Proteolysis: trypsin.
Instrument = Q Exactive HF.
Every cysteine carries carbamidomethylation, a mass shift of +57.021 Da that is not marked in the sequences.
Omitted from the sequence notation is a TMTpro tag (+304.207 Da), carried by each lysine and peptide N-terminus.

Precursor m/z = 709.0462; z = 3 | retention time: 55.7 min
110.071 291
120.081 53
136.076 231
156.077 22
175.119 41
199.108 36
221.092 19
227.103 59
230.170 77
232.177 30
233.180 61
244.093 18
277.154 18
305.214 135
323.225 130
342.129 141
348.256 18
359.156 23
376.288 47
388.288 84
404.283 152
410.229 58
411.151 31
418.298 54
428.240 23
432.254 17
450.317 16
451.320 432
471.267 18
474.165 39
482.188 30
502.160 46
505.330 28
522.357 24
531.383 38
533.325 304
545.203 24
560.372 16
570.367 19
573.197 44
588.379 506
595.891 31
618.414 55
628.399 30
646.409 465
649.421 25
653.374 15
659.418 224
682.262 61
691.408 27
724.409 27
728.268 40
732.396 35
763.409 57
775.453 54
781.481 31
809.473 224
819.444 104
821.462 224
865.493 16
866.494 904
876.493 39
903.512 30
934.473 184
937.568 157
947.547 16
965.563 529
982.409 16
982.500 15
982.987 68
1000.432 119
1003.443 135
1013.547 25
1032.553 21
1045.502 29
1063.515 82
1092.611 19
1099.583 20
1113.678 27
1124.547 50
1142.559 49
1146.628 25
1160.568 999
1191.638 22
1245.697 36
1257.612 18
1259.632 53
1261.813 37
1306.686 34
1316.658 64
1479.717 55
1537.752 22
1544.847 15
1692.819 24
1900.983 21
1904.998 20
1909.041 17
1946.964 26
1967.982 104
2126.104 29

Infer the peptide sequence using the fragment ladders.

In neutral form, the 3+ precursor at m/z 709.0462 has a mass of 2124.117 Da.

We read the y series from the C-terminus, starting from water plus a proton (19.018):
y1 451.320: +432.302 = K(+304.21)
y2 588.379: +137.059 = H
y3 659.418: +71.039 = A
y4 819.444: +160.026 = C(+57.02)
y5 934.473: +115.029 = D
y6 1063.515: +129.042 = E
y7 1160.568: +97.053 = P
y8 1259.632: +99.064 = V
y9 1316.658: +57.026 = G
y10 1479.717: +163.059 = Y
Delta mass, final y ion to intact peptide (MH+): 645.41 = a gap, not read here

b ladder (N-terminus first), start = proton (1.007):
b1 404.283: +403.276 = V with the terminal +304.21
b2 533.325: +129.042 = E
b3 646.409: +113.084 = L/I
b4 809.473: +163.064 = Y
b5 866.494: +57.021 = G
b6 965.563: +99.069 = V
b(n) 1306.686: +341.123 = a gap, not read here
b(n) 1537.752: +231.066 = a mass that would fit A + C(+57.02)
MH+ - H2O - last b ion: 569.36 = a mass that would fit H + K(+304.21)

The matched sequence, VEIYGVPEDCAHK, has a theoretical mass of 2124.117 Da. Caveat: nothing in these steps tells L from I.

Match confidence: almost certain
Fragment ions:
y(7) 1160.57
b(5) 866.49
b(6) 965.56
y(2) 588.38
b(3) 646.41
y(1) 451.32
b(2) 533.33
Imm-H 110.07
Imm-Y 136.08
y(3) 659.42
b(4) 809.47
y(5) 934.47
a(6) 937.57
b(1) 404.28
int PED 342.13
whole tag 305.21
y(4) 819.44
y(6) 1063.52
y(9) 1316.66
int PE 227.10
y(4)^2+ 410.23
a(3) 618.41
y(10) 1479.72
y(8) 1259.63
y(7)-H2O 1142.56
a(1) 376.29
int PEDC 502.16
int PEDCA 573.20
int PE-CO 199.11
b(9) 1306.69
a(4) 781.48
b(3)-H2O 628.40
y(6)-H2O 1045.50
a(2) 505.33
b(11) 1537.75
y(2)-H2O 570.37
int YG 221.09
int IY 277.15
b(6)-H2O 947.55